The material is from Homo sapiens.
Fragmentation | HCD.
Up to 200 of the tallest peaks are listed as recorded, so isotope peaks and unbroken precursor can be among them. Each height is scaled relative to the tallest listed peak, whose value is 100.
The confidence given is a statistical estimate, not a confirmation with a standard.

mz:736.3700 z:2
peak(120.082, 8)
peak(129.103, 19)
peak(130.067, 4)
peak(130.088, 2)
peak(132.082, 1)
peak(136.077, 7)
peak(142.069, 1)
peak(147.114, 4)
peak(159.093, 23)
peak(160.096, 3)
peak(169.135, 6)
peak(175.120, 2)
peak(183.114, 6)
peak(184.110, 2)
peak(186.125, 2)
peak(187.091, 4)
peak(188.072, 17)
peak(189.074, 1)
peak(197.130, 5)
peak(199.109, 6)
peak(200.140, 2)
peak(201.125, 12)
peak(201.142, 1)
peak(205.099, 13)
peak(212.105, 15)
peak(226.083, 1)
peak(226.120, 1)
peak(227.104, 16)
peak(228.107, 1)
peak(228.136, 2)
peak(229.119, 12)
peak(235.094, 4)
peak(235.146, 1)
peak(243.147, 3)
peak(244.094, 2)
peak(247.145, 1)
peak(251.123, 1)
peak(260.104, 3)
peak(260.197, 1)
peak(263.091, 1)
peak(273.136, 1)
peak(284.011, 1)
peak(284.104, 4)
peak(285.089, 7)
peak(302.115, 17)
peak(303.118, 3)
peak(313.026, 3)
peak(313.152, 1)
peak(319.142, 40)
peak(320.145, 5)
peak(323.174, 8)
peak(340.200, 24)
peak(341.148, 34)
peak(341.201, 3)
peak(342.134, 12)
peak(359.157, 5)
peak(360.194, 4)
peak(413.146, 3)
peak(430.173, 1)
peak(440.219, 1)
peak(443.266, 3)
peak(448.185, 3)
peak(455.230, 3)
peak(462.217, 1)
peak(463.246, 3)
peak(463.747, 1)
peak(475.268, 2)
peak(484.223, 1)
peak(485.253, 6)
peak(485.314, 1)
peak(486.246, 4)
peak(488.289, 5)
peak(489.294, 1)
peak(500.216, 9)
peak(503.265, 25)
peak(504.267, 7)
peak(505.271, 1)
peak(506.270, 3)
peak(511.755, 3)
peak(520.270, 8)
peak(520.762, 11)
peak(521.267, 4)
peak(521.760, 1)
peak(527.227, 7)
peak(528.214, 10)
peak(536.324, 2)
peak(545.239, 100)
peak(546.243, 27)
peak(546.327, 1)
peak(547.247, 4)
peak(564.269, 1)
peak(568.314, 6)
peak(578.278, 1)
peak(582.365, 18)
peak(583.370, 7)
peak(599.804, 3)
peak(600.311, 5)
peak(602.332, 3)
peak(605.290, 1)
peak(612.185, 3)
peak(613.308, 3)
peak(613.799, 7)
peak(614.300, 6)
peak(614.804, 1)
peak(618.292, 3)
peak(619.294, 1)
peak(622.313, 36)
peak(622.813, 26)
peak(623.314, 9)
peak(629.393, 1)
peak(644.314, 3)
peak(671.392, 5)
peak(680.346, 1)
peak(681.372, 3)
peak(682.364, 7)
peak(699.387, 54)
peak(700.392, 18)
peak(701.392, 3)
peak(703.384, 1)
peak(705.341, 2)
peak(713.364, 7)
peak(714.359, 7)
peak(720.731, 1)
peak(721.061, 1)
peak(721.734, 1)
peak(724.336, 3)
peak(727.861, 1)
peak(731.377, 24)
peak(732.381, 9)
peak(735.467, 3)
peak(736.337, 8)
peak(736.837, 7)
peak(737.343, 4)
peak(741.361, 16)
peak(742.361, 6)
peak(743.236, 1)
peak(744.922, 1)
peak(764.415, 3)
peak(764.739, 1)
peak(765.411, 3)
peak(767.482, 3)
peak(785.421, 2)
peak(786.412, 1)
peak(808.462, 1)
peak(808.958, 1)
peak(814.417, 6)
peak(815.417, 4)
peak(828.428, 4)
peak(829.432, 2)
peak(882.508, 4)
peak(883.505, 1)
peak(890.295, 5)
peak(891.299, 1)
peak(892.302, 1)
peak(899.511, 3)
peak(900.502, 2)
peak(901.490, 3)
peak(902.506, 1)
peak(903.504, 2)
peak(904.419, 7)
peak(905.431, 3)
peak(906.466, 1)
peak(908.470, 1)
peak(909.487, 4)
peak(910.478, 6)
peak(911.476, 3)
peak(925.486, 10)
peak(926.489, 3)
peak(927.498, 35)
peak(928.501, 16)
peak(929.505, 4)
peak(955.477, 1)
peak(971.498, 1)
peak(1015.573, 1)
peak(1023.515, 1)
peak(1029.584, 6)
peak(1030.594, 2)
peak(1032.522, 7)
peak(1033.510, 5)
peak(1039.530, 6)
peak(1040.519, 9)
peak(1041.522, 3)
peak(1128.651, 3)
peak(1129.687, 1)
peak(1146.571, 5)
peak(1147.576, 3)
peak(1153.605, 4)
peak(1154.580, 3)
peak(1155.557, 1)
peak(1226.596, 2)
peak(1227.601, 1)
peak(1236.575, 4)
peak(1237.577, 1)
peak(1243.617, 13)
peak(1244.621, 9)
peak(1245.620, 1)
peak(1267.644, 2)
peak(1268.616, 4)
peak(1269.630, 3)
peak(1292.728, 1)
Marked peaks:
y1 +W	205.099
y2 +N	319.142
y3 +E	448.185
y4 +P	545.239
y5 +V	644.314
y6 +P	741.361
y7 +Y	904.419
y8 +K	1032.522
y9 +N	1146.571
y10 +P	1243.617
y10++	622.313
b2 +LD	229.119
b4 +PN	440.219
b5 +K	568.314
b6 +Y	731.377
b7 +P	828.428
b8 +V	927.498
b10 +PE	1153.605
b11 +N	1267.644
y2-NH3	302.115
y3-H2O	430.173
y4-H2O	527.227
y4-NH3	528.214
y6-NH3	724.336
y10-NH3	1226.596
y10-H2O++	613.308
y10-NH3++	613.799
b6-H2O	713.364
b8-H2O	909.487
b8-NH3	910.478
a2	201.125
a6	703.384
p-NH3++	727.861
int. PV-CO	169.135
int. PN-CO	184.110
int. PV	197.130
int. PE-CO	199.109
int. PN	212.105
int. EN-H2O	226.083
int. PE	227.104
int. NK	243.147
int. EN	244.094
int. PNK	340.200
int. PEN	341.148
int. YPV	360.194
int. DPNK	455.230
int. KYPV	488.289
int. PNKY	503.265
int. PNKYPV	699.387
imm Y	136.077
imm W	159.093
imm W M+1	160.096
int. PE M+1	228.107
y2-NH3 M+1	303.118
y2 M+1	320.145
int. PNK M+1	341.201
int. KYPV M+1	489.294
int. PNKY M+1	504.267
int. PNKY M+2	505.271
y4 M+1	546.243
y4 M+2	547.247
y10-NH3++ M+1	614.300
y10-NH3++ M+2	614.804
y10++ M+1	622.813
y10++ M+2	623.314
int. PNKYPV M+1	700.392
int. PNKYPV M+2	701.392
b6 M+1	732.381
y6 M+1	742.361
b7 M+1	829.432
b8-NH3 M+1	911.476
b8 M+1	928.501
b8 M+2	929.505
y9 M+1	1147.576
y10-NH3 M+1	1227.601
y10 M+1	1244.621
y10 M+2	1245.620
Proposed peptide: LDPNKYPVPENW - 0.99
Chemical formula: C69H98N16O20
Matched intensity: 66%
Bonds covered: 10 of 11
Taxon: Homo sapiens
Observed mass: 1470.725 Da